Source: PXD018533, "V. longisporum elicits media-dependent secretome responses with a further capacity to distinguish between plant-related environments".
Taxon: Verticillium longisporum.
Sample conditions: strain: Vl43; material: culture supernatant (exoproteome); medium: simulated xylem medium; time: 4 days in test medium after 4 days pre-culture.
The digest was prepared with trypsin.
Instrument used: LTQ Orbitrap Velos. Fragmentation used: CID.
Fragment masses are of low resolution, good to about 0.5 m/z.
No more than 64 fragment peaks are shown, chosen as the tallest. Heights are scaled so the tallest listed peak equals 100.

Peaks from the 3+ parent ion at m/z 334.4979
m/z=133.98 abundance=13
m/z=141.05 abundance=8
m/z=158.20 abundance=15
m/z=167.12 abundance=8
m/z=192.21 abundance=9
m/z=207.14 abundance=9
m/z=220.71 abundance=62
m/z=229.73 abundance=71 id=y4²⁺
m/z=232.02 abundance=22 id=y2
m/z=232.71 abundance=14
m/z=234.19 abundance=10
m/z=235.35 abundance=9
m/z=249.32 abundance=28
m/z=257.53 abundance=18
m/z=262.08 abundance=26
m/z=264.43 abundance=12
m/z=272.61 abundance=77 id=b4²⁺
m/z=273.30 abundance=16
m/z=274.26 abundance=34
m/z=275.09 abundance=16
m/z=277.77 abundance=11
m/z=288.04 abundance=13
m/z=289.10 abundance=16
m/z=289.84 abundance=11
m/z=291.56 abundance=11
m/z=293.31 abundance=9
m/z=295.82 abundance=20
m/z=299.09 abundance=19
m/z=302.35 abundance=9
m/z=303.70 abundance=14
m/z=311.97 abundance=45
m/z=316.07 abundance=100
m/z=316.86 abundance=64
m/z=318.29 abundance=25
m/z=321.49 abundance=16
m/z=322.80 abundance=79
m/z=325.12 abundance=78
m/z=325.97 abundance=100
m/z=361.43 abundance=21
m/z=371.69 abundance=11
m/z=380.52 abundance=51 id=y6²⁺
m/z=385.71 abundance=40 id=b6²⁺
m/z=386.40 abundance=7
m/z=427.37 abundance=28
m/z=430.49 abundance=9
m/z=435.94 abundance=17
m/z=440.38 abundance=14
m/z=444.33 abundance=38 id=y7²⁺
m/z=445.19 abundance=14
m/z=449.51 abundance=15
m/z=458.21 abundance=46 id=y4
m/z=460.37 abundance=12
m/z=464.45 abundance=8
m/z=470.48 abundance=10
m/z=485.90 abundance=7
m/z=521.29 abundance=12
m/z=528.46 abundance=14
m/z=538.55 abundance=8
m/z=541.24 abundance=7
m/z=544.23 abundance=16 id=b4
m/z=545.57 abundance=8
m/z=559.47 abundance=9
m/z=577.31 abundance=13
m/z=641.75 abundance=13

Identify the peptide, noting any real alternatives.
NKWDPEGR, 0.95